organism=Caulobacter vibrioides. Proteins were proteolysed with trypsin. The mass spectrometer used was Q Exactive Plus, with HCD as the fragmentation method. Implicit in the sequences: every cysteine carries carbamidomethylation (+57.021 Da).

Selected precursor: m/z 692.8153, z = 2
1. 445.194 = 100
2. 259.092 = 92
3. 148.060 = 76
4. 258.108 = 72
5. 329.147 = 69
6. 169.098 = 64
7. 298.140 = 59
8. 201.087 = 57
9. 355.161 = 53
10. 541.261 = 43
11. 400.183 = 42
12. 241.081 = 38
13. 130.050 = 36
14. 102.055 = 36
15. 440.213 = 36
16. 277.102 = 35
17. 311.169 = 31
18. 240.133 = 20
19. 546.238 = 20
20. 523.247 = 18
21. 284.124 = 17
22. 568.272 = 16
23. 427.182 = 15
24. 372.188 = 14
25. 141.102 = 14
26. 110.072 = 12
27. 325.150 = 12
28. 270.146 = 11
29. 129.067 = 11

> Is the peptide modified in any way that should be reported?
No modifications to list.

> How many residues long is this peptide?
A total of 15 residues.

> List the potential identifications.
AGEAAPAAAETPAEE
Posterior probability: 0.99

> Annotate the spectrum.
445.19 = y4 | 259.09 = y2-18 | 148.06 = y1 | 258.11 = b3 | 329.15 = b4 | 169.10 = AP internal | 298.14 = PAE internal | 201.09 = EA internal | 541.26 = PAAAET internal | 400.18 = b5 | 130.05 = y1-18 | 102.06 = Imm-E | 440.21 = PAAAE internal | 277.10 = y2 | 311.17 = AAPA internal | 240.13 = AAP internal | 546.24 = y5 | 568.27 = b7 | 427.18 = y4-18 | 372.19 = a5 | 141.10 = AP-28 internal | 270.15 = TPA internal | 129.07 = b2